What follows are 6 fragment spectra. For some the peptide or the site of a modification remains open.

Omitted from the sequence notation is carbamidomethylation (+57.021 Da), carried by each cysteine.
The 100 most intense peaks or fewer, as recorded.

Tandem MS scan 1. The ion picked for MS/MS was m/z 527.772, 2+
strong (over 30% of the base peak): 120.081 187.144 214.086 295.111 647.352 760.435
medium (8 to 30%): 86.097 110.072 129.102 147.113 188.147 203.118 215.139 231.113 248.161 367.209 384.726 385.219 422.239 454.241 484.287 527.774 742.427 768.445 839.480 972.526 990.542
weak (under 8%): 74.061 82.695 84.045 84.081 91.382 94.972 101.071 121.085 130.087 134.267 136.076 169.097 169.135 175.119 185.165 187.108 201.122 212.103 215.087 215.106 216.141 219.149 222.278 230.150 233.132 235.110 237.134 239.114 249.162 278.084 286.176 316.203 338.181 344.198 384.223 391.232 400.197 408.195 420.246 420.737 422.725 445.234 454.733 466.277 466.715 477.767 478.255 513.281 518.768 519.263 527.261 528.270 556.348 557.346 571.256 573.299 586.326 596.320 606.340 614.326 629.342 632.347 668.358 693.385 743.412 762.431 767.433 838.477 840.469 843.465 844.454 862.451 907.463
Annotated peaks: F immonium = 120.081; y6 = 760.435; b2 = 295.111; y5 = 647.352; y3 = 385.219; precursor^2+ = 527.774; b2-CH4SO = 231.113; y2 = 248.161; L/I immonium = 86.097; y4 = 484.287; y1 = 147.113; y7^2+ = 454.241; H immonium = 110.072; y3-H2O = 367.209; y1-H2O = 129.102; y7-CH4SO^2+ = 422.239; y6-H2O = 742.427; b3 = 408.195; y7 = 907.463; K-NH3 immonium = 84.081; int(YVH) = 400.197; int(IYVH) = 513.281; int(HT) = 239.114; Y immonium = 136.076; precursor-H2O^2+ = 518.768; int(VH) = 237.134; y4-H2O = 466.277; y2-H2O = 230.150; y1-NH3 = 130.087; y5-H2O = 629.342; F immonium iso1 = 121.085; y2 iso1 = 249.162; y7-H2O^2+ = 445.234; b3-CH4SO = 344.198; y6-NH3 = 743.412; T immonium = 74.061; b4 = 571.256; precursor-NH3^2+ = 519.263; int(VHT) = 338.181
Match: FM(ox)IYVHTK, very strong
Chemical formula: C50H75N11O12S
Cleavages seen: 7 of 7
Neutral mass: 1053.529 Da

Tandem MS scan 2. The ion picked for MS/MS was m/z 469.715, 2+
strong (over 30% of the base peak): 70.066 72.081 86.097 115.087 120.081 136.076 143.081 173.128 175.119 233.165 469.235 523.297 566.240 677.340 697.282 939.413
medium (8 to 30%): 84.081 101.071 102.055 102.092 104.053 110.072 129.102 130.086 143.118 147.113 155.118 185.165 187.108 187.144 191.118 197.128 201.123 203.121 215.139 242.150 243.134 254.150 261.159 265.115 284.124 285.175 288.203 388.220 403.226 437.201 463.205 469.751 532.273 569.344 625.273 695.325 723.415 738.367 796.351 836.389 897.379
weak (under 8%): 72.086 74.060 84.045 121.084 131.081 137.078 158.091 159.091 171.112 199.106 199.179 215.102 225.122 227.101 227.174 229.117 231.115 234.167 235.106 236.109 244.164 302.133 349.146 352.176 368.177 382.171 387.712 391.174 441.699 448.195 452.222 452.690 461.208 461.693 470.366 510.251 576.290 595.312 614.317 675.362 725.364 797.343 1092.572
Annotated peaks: V immonium = 72.081; y5 = 697.282; y4 = 566.240; b2 = 143.081; a2 = 115.087; y1 = 175.119; b3 = 242.150; y6 = 796.351; y3 = 437.201; M immonium = 104.053; E immonium = 102.055; precursor-NH3^2+ = 461.208; E-H2O immonium = 84.045; y1-NH3 = 158.091; y5^2+ = 349.146
Match: AAVMEMMR, very strong
Chemical formula: C37H67N11O11S3
Cleavages seen: 5 of 7
Neutral mass: 937.415 Da

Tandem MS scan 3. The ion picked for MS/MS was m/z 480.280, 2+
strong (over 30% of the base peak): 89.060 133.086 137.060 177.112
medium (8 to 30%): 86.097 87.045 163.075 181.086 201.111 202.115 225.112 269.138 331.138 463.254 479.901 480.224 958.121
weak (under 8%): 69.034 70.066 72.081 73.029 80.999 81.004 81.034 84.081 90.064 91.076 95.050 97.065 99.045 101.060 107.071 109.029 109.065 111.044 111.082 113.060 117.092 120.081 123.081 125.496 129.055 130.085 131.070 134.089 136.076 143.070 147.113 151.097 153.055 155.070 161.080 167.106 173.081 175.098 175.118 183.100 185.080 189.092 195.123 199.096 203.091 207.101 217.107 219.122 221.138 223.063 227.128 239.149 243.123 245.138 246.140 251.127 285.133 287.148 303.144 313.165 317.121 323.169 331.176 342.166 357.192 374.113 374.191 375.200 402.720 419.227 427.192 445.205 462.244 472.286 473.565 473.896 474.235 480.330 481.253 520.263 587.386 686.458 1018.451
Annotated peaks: none made
Match: not identified
Neutral mass: 958.545 Da

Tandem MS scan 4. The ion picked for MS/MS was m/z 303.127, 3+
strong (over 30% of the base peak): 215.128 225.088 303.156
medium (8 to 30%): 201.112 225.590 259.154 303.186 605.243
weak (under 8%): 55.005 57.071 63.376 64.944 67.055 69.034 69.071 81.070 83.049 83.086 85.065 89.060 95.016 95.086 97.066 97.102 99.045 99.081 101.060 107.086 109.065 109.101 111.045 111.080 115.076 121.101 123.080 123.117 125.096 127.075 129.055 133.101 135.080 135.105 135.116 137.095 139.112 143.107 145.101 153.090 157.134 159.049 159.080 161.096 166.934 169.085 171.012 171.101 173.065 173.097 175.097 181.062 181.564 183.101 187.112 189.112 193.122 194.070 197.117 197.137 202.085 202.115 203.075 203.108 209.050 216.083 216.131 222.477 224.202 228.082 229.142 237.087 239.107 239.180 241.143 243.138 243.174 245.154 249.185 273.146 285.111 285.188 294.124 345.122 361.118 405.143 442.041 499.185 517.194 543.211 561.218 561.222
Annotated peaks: none made
Match: no reliable match
Neutral mass: 906.359 Da

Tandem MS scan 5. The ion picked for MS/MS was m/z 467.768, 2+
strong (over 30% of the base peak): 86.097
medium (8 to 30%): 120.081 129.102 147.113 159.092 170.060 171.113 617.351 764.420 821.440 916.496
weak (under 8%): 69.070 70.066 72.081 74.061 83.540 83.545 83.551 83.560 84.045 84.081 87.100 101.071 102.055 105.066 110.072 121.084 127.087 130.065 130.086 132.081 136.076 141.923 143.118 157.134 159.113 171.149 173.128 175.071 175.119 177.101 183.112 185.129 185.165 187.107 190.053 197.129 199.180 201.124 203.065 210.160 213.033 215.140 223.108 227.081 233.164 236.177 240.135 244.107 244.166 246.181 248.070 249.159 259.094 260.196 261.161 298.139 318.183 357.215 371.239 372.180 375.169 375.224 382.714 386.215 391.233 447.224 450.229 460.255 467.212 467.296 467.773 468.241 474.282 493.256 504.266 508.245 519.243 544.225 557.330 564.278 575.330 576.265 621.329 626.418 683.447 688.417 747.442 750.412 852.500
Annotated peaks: none made
Match: no reliable match
Neutral mass: 933.521 Da

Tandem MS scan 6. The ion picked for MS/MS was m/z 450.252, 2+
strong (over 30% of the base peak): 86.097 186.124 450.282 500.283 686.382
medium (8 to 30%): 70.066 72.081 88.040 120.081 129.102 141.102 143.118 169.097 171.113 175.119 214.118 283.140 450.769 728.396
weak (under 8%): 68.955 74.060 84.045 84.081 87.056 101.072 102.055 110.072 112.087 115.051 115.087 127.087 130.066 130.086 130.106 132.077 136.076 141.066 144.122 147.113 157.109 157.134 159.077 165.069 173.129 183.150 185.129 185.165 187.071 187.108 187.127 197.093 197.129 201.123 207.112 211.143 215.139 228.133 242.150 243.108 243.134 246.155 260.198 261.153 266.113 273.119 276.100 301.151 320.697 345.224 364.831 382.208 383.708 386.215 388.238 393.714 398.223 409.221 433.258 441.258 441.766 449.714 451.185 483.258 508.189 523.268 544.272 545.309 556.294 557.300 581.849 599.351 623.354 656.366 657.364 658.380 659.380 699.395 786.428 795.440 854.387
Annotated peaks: none made
Match: unknown
Neutral mass: 898.489 Da

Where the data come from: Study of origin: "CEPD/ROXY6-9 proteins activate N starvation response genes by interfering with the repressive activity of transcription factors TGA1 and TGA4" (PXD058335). Material from Arabidopsis thaliana was analysed. Protease used: trypsin. The mass spectrometer used for acquisition was Q Exactive HF. Charge deconvolution was applied to those fragments whose charge was readable.